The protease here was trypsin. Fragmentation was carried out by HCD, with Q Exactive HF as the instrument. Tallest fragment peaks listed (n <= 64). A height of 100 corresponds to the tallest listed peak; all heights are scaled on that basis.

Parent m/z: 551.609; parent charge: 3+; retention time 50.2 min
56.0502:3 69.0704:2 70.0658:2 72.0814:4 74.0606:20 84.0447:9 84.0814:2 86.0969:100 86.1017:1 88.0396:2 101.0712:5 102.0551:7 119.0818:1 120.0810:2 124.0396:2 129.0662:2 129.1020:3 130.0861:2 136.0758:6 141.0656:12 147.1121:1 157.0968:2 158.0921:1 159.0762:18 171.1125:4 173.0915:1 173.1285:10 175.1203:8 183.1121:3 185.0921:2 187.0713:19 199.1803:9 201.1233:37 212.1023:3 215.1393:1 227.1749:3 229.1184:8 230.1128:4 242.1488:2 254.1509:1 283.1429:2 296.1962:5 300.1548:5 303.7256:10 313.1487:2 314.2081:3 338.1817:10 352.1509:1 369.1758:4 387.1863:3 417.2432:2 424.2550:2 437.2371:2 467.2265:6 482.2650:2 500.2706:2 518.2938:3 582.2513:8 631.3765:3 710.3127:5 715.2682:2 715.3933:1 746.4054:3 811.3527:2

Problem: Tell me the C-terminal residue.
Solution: Arginine, symbol R.

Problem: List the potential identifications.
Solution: GELSLIGATTQDEYR [secure]

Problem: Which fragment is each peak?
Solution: 74.0606 (imm T), 84.0447 (imm E-H2O), 86.0969 (imm L/I), 88.0396 (imm D), 101.0712 (imm Q), 102.0551 (imm E), 129.0662 (internal GA), 136.0758 (imm Y), 158.0921 (y1-NH3), 159.0762 (a2), 171.1125 (internal IG), 173.0915 (internal AT), 173.1285 (internal LS-CO), 175.1203 (y1), 183.1121 (internal LS-H2O), 187.0713 (b2), 199.1803 (internal LI-CO), 201.1233 (internal LS), 212.1023 (internal TQ-H2O), 227.1749 (internal LI), 230.1128 (internal TQ), 242.1488 (internal IGA), 296.1962 (internal LSL-H2O), 300.1548 (b3), 314.2081 (internal LSL), 338.1817 (y2), 369.1758 (b4-H2O), 387.1863 (b4), 467.2265 (y3), 482.2650 (b5-H2O), 500.2706 (b5), 582.2513 (y4), 710.3127 (y5), 811.3527 (y6)
Likely also present: DLEDLTLER [z=2] - 229.1184 (b2), 417.2432 (y3), 518.2938 (y4), 631.3765 (y5), 746.4054 (y6)